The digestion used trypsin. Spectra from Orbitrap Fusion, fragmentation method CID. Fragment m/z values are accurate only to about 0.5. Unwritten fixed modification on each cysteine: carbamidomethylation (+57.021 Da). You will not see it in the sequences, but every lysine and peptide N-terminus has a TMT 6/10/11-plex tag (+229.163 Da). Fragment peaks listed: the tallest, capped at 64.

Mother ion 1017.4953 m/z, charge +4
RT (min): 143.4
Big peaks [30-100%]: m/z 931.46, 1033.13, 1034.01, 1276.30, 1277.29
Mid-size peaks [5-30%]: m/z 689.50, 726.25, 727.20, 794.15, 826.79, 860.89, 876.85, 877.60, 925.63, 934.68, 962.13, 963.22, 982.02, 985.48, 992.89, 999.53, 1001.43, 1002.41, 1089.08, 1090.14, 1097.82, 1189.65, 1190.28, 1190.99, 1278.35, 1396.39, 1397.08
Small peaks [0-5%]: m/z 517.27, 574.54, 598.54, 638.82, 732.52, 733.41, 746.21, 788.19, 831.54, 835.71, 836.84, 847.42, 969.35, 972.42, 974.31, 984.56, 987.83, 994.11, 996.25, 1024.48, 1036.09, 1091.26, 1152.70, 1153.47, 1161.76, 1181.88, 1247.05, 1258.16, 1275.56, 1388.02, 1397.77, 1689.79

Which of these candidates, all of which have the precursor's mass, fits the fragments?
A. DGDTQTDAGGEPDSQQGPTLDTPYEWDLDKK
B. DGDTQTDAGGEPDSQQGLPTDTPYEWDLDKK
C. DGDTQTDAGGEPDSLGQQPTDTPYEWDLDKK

C
Matched fragment ions of the b and y series: 20 for A, 22 for B and 26 for C.

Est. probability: 0.99
Labelled peaks: 733.41 (y2) | 746.21 (b5) | 826.79 (y9²⁺) | 835.71 (b15-H2O²⁺) | 876.85 (y10²⁺) | 931.46 (y20³⁺) | 962.13 (b7) | 1001.43 (b18²⁺) | 1033.13 (b8) | 1097.82 (y14²⁺) | 1190.28 (y16²⁺) | 1276.30 (b11) | 1277.29 (b11 isotope) | 1396.39 (y20²⁺)